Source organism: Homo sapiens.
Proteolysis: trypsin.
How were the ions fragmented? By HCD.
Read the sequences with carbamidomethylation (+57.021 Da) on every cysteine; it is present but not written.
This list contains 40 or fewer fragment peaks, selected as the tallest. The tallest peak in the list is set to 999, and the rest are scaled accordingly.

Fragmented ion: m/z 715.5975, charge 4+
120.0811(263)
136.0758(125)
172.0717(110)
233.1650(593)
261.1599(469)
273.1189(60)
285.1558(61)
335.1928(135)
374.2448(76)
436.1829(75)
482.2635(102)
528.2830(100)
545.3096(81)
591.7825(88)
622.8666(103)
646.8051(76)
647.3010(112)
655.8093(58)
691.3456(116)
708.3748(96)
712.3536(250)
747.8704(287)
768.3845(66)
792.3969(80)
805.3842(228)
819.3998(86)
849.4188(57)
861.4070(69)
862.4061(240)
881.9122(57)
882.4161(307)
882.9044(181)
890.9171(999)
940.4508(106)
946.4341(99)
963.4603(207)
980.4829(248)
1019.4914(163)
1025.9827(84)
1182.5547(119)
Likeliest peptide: LFLGNYTGNVGNDALQYHNNTAFSTK
Confidence: secure, 99%
Theoretical neutral mass: 2858.3624 Da; Precursor error: -0.5 ppm; Protein: Angiopoietin-related protein 7 (ANGPTL7, O43827); Residues: 249-274; Observed mass: 2858.361 Da; Residues whose order the peaks leave open: L1-F2, G4-N5, G8-N9, H18-N19, N20-A22, S24-K26
Identified fragments: y3 335.1928, y4 482.2635, y7 768.3845, y9 1019.4914, y10 1182.5547, y10^2 591.7825, y11^2 655.8093, y12^2 712.3536, y13^2 747.8704, y14^2 805.3842, y15^2 862.4061, y16^2 890.9171, y17^2 940.4508, y19^2 1025.9827, b2 261.1599, b3 374.2448, b5 545.3096, b6 708.3748, b9 980.4829, y11-H2O^2 646.8051, y11-NH3^2 647.3010, y16-H2O^2 881.9122, b5-NH3 528.2830, b6-NH3 691.3456, b7-NH3 792.3969, b8-NH3 849.4188, b9-NH3 963.4603, a2 233.1650, int(GN) 172.0717, int(TGN) 273.1189, int(LGN) 285.1558, int(GNYT) 436.1829, imm(F) 120.0811, imm(Y) 136.0758